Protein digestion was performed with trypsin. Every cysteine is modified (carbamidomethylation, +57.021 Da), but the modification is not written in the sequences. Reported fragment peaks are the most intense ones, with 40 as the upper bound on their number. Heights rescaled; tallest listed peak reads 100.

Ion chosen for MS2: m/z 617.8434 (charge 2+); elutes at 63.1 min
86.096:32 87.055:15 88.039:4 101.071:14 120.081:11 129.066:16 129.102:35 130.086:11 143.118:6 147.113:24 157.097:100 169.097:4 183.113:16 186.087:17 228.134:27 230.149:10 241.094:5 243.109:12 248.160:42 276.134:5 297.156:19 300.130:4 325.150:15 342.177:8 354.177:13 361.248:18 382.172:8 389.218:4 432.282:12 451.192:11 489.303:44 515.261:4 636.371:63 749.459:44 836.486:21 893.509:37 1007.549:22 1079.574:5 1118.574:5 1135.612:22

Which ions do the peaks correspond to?
86.096 (Imm-L/I), 87.055 (Imm-N), 101.071 (internal-GA-CO), 120.081 (Imm-F), 129.066 (internal-GA), 129.102 (a2), 130.086 (y1-NH3), 147.113 (y1), 157.097 (b2), 186.087 (internal-AN), 228.134 (b3), 230.149 (y2-H2O), 243.109 (internal-GAN), 248.160 (y2), 276.134 (internal-FGA), 300.130 (internal-GANG), 325.150 (b4-NH3), 342.177 (b4), 361.248 (y3), 382.172 (b5-NH3), 389.218 (internal-LFGA), 432.282 (y4), 489.303 (y5), 636.371 (y6), 749.459 (y7), 836.486 (y8), 893.509 (y9), 1007.549 (y10), 1118.574 (y12-NH3), 1135.612 (y12)

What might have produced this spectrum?
VGANGSLFGAITK [0.99]

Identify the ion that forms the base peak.
The ion at m/z 157.097 is b2, corresponding to the first 2 residues (VG), charge 1+.

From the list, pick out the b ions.
b2, b3 and b4.

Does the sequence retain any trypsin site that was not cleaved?
None were missed.

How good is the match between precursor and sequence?
Calculation gives m/z 617.8431, hence an error of +0.4 ppm.